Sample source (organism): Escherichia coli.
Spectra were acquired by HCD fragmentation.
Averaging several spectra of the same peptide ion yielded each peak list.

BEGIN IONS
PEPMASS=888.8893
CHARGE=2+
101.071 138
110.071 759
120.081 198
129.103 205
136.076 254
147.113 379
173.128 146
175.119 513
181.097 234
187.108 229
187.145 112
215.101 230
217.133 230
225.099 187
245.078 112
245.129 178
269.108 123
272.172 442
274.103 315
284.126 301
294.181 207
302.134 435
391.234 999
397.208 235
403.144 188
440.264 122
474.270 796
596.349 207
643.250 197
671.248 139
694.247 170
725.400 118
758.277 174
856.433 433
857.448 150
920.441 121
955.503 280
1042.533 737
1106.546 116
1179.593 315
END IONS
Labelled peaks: {"Imm-H": 110.071, "y10-CH4SO": 1042.533, "y1": 175.119, "y8-CH4SO": 856.433, "y11-CH4SO": 1179.593, "b3": 274.103, "y9-CH4SO": 955.503, "a6": 643.250, "b4": 403.144, "b7": 758.277, "y8-CH4SO isotope": 857.448, "b6": 671.248, "y8": 920.441, "y10": 1106.546}
Interpretation: TGDEMHSVM[Oxidation]EAGPMLR, 70%; else TGDEMHSVMEAGPM[Oxidation]LR, 20%
Localization is not certain.
Source protein: Malate synthase G (glcB, P37330) | Protein positions: 457-472